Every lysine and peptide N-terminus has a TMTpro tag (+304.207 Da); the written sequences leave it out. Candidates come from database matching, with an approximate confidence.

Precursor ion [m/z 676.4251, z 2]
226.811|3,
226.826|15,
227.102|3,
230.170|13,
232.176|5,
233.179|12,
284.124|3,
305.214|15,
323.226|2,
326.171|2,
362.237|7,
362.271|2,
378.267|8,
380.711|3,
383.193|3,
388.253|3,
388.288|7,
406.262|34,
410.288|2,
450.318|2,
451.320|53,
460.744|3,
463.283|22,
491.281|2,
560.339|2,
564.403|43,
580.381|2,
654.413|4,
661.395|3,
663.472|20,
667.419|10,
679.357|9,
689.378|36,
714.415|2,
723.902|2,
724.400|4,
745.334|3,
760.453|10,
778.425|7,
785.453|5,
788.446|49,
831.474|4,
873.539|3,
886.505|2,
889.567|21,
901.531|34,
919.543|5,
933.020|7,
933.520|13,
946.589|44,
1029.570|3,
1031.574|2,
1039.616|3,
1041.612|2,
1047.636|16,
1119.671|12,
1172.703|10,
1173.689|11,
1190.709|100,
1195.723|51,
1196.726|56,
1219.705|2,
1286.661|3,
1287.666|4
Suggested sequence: TGPEVLK [almost certain]
Mods: only the fixed ones
Theoretical neutral mass: 1350.8368 Da
Matched intensity: 49%
Cleavages seen: 6 of 6
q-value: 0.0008
From protein: Putative response regulator (Bd0621, Q6MQ62)
Precursor neutral mass: 1350.836 Da
Annotated peaks: 451.320 is y1, 788.446 is b5, 946.589 is y6, 564.403 is y2, 689.378 is b4, 901.531 is b6, 406.262 is b1, 463.283 is b2, 889.567 is y5, 663.472 is y3, 305.214 is intact tag, 667.419 is precursor-H2O^2, 760.453 is a5, 378.267 is a1, 227.102 is int PE, 873.539 is a6, 284.124 is int GPE, 383.193 is int GPEV, 326.171 is int PEV, 560.339 is b3

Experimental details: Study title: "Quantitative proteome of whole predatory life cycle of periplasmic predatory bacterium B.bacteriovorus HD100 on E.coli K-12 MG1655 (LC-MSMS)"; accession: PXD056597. organism=Bdellovibrio bacteriovorus HD100. Experimental condition: strain: HD100 and K-12 MG1655; material: cell pellet; genotype: wild type; medium: Ca/HEPES buffer. Protease used: trypsin. Mass spectrometer: Orbitrap Fusion Lumos.